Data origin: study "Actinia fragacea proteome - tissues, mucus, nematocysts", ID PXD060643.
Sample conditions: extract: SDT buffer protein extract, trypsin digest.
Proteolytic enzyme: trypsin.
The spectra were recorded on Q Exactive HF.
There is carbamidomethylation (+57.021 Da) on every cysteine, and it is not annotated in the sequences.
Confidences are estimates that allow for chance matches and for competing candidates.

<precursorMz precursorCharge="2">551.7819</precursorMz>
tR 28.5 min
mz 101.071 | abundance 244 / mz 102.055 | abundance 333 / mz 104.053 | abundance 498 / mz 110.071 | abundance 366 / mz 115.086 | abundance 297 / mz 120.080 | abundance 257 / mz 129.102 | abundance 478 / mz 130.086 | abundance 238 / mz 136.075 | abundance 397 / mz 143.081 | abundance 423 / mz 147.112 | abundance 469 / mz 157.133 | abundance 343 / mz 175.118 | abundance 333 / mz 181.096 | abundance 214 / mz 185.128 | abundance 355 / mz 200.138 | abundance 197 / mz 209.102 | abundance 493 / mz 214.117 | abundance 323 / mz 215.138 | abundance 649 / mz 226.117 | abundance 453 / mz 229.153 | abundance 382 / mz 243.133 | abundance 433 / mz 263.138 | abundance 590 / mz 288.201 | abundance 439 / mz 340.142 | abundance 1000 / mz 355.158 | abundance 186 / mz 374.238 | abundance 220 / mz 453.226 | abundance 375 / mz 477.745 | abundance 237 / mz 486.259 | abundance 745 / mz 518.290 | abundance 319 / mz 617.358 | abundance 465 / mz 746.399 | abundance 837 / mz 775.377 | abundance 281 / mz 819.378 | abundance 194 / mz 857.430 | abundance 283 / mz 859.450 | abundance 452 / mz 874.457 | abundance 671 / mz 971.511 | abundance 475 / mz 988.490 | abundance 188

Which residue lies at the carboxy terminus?
It is arginine (R).

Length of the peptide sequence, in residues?
Its length is 9 residues.

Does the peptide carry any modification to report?
No modifications to list.

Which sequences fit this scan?
MPQEVTEIR (99%)

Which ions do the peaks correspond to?
- Q immonium, 101.071
- E immonium, 102.055
- M immonium, 104.053
- y1, 175.118
- y2, 288.201
- int PQE, 355.158
- y8-NH3 2+, 477.745
- y8 2+, 486.259
- y4, 518.290
- y5, 617.358
- y6, 746.399
- y7-NH3, 857.430
- y7, 874.457
- y8, 971.511

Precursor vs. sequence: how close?
The calculated m/z is 551.7817, so the error is +0.4 ppm.

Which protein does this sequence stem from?
Sorbin and SH3 domain-containing protein 1 homolog isoform X1 (LOC116305057, A0A6P8IXZ5, Actinia tenebrosa), residues 787 to 795.